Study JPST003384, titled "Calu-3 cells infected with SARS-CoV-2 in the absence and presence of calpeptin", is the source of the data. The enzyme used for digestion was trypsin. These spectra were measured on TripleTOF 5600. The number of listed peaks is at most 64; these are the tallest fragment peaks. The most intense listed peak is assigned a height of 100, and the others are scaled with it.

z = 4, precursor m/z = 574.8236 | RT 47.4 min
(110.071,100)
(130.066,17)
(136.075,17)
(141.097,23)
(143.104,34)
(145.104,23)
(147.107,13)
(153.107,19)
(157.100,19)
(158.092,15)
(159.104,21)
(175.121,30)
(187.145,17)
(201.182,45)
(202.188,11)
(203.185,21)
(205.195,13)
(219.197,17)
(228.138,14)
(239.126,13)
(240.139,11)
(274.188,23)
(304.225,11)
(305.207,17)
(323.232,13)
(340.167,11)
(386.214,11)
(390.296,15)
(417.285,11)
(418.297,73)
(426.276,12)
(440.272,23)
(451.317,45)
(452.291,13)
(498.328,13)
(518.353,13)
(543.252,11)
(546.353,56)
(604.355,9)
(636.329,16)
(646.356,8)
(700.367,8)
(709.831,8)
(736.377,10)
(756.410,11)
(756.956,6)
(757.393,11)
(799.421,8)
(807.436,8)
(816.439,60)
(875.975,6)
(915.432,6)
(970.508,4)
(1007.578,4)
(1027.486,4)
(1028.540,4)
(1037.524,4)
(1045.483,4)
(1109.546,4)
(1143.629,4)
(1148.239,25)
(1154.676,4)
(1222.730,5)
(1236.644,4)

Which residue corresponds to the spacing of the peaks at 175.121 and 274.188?
The difference is 99.067, which corresponds to valine (V), residue mass 99.068.

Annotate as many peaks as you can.
y_1 +R = 175.12, y_2 +V = 274.19, y_6 = 816.44, y_9 +VLD = 1143.63, y_10++ +Q = 636.33, y_11++ +Q = 700.37, y_13++ +TL = 807.44, y_14++ +H = 875.98, b_1 +[iTRAQ8plex]-L = 418.30, b_2 +Q = 546.35, y_1-NH3 = 158.09, y_6-NH3 = 799.42, b_5-H2O++ = 440.27, b_6-H2O = 1007.58, a_1 = 390.30, a_2 = 518.35, internal QREE = 543.25, H immonium = 110.07

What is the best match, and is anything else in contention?
[iTRAQ8plex]-LQHTLQQVLDQREEVR (near certain)